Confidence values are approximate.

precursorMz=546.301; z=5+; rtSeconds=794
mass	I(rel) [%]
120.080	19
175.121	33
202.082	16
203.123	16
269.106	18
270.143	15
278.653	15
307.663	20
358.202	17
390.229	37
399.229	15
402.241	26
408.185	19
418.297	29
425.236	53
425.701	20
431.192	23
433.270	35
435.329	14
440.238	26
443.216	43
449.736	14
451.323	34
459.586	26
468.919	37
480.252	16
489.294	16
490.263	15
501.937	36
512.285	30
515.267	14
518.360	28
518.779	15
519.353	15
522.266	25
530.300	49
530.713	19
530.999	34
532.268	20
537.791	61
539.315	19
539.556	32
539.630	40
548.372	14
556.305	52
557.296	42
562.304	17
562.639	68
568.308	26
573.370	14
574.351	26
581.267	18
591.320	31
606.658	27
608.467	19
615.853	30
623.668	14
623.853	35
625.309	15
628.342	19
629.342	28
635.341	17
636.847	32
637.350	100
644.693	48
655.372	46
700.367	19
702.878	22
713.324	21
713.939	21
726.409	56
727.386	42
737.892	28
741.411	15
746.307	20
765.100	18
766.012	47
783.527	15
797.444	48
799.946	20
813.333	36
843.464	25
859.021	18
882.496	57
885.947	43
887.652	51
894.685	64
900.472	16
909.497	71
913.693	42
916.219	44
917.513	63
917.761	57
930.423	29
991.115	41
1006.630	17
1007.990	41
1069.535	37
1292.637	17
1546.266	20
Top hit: [TMTpro]-QINHPELHMVLSNLAAVLMHR - very strong, 99%
Mods: a TMTpro tag on the N-terminus; Molecular formula: C114[13C]7H200N34[15N]2O31S2; Cleavages seen: 14 of 20; Protein: Tetratricopeptide repeat protein 19, mitochondrial (TTC19, Q6DKK2); Residues: 311-331; Species: Homo sapiens; Neutral mass: 2726.469 Da
Identified fragments:
ion	m/z
y1	175.121
y3	443.216
y4	556.305
y4 2+	278.653
y5	655.372
y6	726.409
y16 2+	917.513
b1	433.270
b4	797.444
b4 2+	399.229
b6 2+	512.285
b8 2+	637.350
b8 3+	425.236
b9 2+	702.878
b9 3+	468.919
b10 3+	501.937
b11 3+	539.630
b13 2+	909.497
b13 3+	606.658
y4-NH3 2+	270.143
b4-H2O 2+	390.229
b8-H2O 2+	628.342
b11-H2O 2+	799.946
b12-H2O 2+	843.464
b13-H2O 2+	900.472
a2	518.360

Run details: This sample is of Homo sapiens origin. The sample: run type: fraction series; material: spinal cord tissue; extract: high-pH reversed-phase peptide fraction; fraction: 56. The peptides result from digestion with trypsin. Instrument: Orbitrap Astral, HCD.